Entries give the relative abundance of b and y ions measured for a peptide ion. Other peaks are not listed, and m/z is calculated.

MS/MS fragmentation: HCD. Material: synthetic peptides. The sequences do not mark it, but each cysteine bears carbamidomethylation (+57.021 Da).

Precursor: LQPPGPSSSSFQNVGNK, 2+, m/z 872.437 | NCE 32
147.113 : 3% "y1"
242.150 : 7% "b2"
261.156 : 4% "y2"
318.177 : 11% "y3"
417.246 : 3% "y4"
531.289 : 2% "y5"
626.302 : 2% "y12^2"
654.813 : 3% "y13^2"
659.347 : 2% "y6"
703.339 : 14% "y14^2"
751.865 : 100% "y15^2"
806.416 : 1% "y7"
893.448 : 2% "y8"
980.480 : 2% "y9"
1067.512 : 2% "y10"
1154.544 : 1% "y11"
1251.596 : 2% "y12"
1308.618 : 4% "y13"
1405.671 : 6% "y14"
1502.723 : 6% "y15"

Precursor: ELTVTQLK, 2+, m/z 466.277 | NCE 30
147.113 : 28% "y1"
243.134 : 12% "b2"
260.197 : 18% "y2"
345.213 : 7% "y6^2"
388.255 : 5% "y3"
489.303 : 100% "y4"
588.372 : 31% "y5"
689.419 : 71% "y6"

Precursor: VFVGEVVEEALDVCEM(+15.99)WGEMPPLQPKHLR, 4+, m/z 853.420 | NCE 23
175.119 : 8% "y1"
247.144 : 93% "b2"
288.203 : 3% "y2"
325.708 : 4% "y5^2"
346.213 : 18% "b3"
389.738 : 3% "y6^2"
403.234 : 5% "b4"
425.262 : 6% "y3"
494.806 : 4% "y8^2"
532.277 : 31% "b5"
543.333 : 91% "y9^2"
579.297 : 9% "y14^3"
608.853 : 8% "y10^2"
622.311 : 4% "y15^3"
631.345 : 47% "b6"
650.410 : 22% "y5"
673.374 : 8% "y11^2"
675.655 : 22% "y16^3"
701.885 : 40% "y12^2"
708.678 : 10% "y17^3"
730.413 : 29% "b7"
747.020 : 4% "y18^3"
778.468 : 4% "y6"
784.715 : 8% "y19^3"
794.924 : 19% "y13^2"
808.394 : 3% "y20^3"
851.408 : 2% "y21^3"
859.456 : 21% "b8"
868.442 : 62% "y14^2"
894.422 : 9% "y22^3"
927.445 : 5% "y23^3"
932.964 : 56% "y15^2"
960.468 : 14% "y24^3"
988.499 : 27% "b9"
988.605 : 4% "y8"
1003.482 : 3% "y25^3"
1012.979 : 100% "y16^2"
1022.489 : 11% "y26^3"
1055.512 : 33% "y27^3"
1059.536 : 40% "b10"
1062.513 : 21% "y17^2"
1085.658 : 22% "y9"
1104.535 : 4% "y28^3"
1120.026 : 59% "y18^2"
1172.620 : 19% "b11"
1176.568 : 24% "y19^2"
1212.087 : 16% "y20^2"
1276.608 : 15% "y21^2"
1287.647 : 36% "b12"
1341.130 : 21% "y22^2"
1386.715 : 14% "b13"
1390.664 : 11% "y23^2"
1440.198 : 3% "y24^2"
1504.719 : 1% "y25^2"
1675.788 : 4% "b15"

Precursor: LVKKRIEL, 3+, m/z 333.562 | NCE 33
132.102 : 14% "y1"
213.160 : 3% "b2"
313.229 : 4% "b5^2"
329.716 : 1% "y5^2"
393.763 : 30% "y6^2"
434.292 : 4% "b7^2"
443.298 : 14% "y7^2"
530.330 : 17% "y4"
625.451 : 2% "b5"
658.425 : 100% "y5"
786.520 : 30% "y6"

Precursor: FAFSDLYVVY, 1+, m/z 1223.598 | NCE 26
219.113 : 5% "b2"
281.150 : 5% "y2"
366.181 : 5% "b3"
380.218 : 1% "y3"
453.213 : 3% "b4"
543.281 : 3% "y4"
568.240 : 29% "b5"
681.324 : 49% "b6"
844.388 : 84% "b7"
943.456 : 100% "b8"
1042.524 : 31% "b9"

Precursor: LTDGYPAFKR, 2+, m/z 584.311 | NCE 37
175.119 : 24% "y1"
215.139 : 10% "b2"
303.214 : 3% "y2"
309.690 : 14% "y5^2"
330.166 : 1% "b3"
387.187 : 3% "b4"
391.221 : 1% "y6^2"
419.732 : 1% "y7^2"
450.282 : 5% "y3"
477.246 : 2% "y8^2"
521.319 : 7% "y4"
527.769 : 2% "y9^2"
550.251 : 1% "b5"
618.372 : 100% "y5"
781.436 : 7% "y6"
838.457 : 36% "y7"
953.484 : 34% "y8"
1054.532 : 14% "y9"

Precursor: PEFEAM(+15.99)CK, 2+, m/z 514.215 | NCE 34
147.113 : 39% "y1"
227.103 : 100% "b2"
307.143 : 49% "y2"
374.171 : 16% "b3"
454.179 : 21% "y3"
503.214 : 8% "b4"
525.216 : 37% "y4"
574.251 : 8% "b5"
654.259 : 19% "y5"
801.327 : 87% "y6"
930.370 : 40% "y7"

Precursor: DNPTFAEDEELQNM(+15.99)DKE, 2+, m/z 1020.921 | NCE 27
230.077 : 22% "b2"
276.155 : 8% "y2"
327.130 : 5% "b3"
391.182 : 8% "y3"
428.178 : 18% "b4"
538.218 : 9% "y4"
575.246 : 7% "b5"
646.283 : 15% "b6"
652.261 : 35% "y5"
775.326 : 8% "b7"
780.319 : 21% "y6"
807.335 : 2% "y13^2"
890.353 : 2% "b8"
893.403 : 20% "y7"
906.386 : 100% "y15^2"
1019.395 : 3% "b9"
1022.446 : 12% "y8"
1148.438 : 3% "b10"
1151.489 : 10% "y9"
1261.522 : 3% "b11"
1266.515 : 17% "y10"
1395.558 : 13% "y11"
1466.595 : 15% "y12"
1613.664 : 2% "y13"

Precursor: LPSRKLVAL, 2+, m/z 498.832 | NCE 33
132.102 : 16% "y1"
203.139 : 33% "y2"
211.144 : 6% "b2"
291.690 : 3% "b5^2"
302.207 : 2% "y3"
348.232 : 9% "b6^2"
393.763 : 1% "y7^2"
397.766 : 20% "b7^2"
415.292 : 1% "y4"
433.285 : 27% "b8^2"
442.290 : 100% "y8^2"
454.277 : 2% "b4"
543.386 : 1% "y5"
582.372 : 13% "b5"
695.456 : 18% "b6"
699.488 : 2% "y6"
786.520 : 21% "y7"
794.525 : 28% "b7"
865.562 : 11% "b8"
883.572 : 46% "y8"